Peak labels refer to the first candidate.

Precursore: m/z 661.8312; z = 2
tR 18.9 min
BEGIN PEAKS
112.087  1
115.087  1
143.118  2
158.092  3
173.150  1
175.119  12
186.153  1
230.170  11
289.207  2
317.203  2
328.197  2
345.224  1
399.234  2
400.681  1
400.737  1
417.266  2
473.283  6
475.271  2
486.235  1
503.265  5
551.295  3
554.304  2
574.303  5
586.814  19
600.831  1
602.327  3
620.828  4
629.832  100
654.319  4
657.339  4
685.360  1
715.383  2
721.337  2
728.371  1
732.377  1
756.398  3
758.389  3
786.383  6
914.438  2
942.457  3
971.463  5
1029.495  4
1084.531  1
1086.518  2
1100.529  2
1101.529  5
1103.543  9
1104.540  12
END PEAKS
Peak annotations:
y1 175.12
y3 345.22
y4 473.28
y5 602.33
b1 317.20
b3 503.27
b4 574.30
b5 721.34
y1-NH3 158.09
y3-NH3 328.20
y6-CH4SO 685.36
y7-CH4SO 756.40
y9-CH4SO 942.46
b5-CH4SO 657.34
b6-CH4SO 786.38
b7-CH4SO 914.44
b8-CH4SO 971.46
a1 289.21
a3 475.27
p-CH4SO++ 629.83
imm(R-NH3) 112.09
intact tag 230.17
Putative IDs:
* (+229.16)-SGEAM(+15.99)EQGLR (prob. 99%)
Modified residues: a TMT 6/10/11-plex tag on the N-terminus and oxidation on M5; Calculated monoisotopic mass: 1321.6499 Da; Error: -1.6 ppm; Cleavages seen: 7 of 9; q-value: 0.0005; Protein: Uracil phosphoribosyltransferase homolog (Uprt, A0A8I6G3Q5); Residues: 187-196; Organism: Rattus norvegicus; Neutral mass: 1321.648 Da; Order not fixed by the main ion series: G2-E3, G8-L9

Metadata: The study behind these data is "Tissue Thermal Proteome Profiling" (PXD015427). Sample source (organism): Rattus norvegicus. The enzyme used for digestion was trypsin. MS/MS on Q Exactive, fragmentation by HCD.